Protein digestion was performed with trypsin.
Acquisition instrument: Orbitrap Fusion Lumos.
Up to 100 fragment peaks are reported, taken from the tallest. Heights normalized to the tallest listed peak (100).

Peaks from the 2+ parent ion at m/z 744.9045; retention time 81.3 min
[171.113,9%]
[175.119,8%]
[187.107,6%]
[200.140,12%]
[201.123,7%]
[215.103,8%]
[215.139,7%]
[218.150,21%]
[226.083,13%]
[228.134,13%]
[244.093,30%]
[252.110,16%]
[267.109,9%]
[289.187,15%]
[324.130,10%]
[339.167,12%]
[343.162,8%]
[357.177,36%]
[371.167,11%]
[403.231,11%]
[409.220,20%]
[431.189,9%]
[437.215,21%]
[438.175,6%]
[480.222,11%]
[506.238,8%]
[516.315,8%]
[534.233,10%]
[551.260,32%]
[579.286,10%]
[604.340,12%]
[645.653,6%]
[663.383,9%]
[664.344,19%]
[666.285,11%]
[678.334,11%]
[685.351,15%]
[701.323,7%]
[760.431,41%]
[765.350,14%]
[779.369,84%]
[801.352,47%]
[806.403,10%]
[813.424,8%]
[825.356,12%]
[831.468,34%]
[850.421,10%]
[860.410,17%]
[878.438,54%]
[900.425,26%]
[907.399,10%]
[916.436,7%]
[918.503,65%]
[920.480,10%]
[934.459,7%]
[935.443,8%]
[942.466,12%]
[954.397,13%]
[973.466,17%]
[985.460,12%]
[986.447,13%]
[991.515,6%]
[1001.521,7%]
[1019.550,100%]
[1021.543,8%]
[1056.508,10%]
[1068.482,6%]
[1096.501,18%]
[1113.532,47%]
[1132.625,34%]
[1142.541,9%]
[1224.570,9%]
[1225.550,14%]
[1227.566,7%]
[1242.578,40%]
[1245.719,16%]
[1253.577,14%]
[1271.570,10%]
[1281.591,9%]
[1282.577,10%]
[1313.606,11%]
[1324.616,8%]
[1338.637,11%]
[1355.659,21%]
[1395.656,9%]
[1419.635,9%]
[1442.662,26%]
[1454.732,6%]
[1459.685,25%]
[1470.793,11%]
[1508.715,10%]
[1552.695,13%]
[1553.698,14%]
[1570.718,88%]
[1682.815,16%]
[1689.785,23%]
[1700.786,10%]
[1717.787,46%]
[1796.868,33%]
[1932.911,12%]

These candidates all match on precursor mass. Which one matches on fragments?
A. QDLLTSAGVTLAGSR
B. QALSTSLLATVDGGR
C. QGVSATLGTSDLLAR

Candidate A. b and y ion matches: 10 for A, 1 for B and 1 for C.

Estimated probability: 99%
Annotated peaks:
y11 1019.550
y10 918.503
y8 760.431
b3 357.177
y12 1132.625
y9 831.468
b2 244.093
y13 1245.719
internal AGV 228.134
b2-H2O 226.083
y6 604.340
b3-H2O 339.167
y1 175.119